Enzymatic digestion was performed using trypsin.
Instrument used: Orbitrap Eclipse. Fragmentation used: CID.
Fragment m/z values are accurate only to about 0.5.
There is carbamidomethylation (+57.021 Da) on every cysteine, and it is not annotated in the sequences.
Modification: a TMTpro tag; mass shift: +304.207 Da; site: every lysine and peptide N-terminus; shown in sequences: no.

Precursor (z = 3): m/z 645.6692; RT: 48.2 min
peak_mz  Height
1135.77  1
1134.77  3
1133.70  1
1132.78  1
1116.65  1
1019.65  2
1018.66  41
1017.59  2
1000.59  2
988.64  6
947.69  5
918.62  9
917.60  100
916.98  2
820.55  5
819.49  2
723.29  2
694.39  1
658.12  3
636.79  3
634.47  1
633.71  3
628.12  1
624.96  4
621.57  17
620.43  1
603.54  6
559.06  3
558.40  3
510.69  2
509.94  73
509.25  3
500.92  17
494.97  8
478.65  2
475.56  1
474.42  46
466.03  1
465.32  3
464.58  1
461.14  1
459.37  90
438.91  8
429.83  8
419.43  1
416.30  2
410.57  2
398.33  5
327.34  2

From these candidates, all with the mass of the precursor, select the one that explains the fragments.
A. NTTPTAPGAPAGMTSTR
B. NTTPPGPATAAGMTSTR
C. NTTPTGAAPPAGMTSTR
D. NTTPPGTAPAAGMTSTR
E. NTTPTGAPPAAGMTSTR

C - NTTPTGAAPPAGMTSTR.

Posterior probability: 99%
Fragment annotation: b6-H2O(2+) at 429.83; b6(2+) at 438.91; y9(2+) at 459.37; b7(2+) at 474.42; y10(2+) at 494.97; b8-H2O(2+) at 500.92; b8(2+) at 509.94; b9(2+) at 558.40; b3-H2O at 603.54; b3 at 621.57; b11-H2O(2+) at 633.71; y14(2+) at 658.12; y8 at 820.55; y9 at 917.60; y9 isotope at 918.62; b7 at 947.69; y10 at 988.64; b8-H2O at 1000.59; b8 at 1018.66; b8 isotope at 1019.65; y12 at 1116.65